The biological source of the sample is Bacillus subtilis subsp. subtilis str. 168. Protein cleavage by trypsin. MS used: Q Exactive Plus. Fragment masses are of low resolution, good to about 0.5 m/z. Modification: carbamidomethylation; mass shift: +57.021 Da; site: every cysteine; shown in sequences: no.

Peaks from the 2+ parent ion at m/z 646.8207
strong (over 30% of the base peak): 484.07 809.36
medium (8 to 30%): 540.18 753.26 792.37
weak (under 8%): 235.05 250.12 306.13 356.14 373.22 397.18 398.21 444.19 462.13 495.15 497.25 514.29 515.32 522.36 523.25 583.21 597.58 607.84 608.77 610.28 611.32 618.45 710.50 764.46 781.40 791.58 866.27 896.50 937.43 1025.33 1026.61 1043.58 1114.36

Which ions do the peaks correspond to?
- 250.12: y2
- 356.14: b4
- 397.18: y3
- 484.07: y4
- 522.36: b6-18
- 523.25: b6-17
- 540.18: b6
- 583.21: y5
- 753.26: y7
- 791.58: b9-18
- 792.37: b9-17
- 809.36: b9
- 866.27: y8
- 896.50: b10
- 1043.58: b11
- 1114.36: b12

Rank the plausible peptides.
LGANAILGVSM[+15.9949]AC
Estimated confidence: 0.99

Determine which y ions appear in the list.
y2, y3, y4, y5, y7 and y8.

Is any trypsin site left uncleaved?
No, none.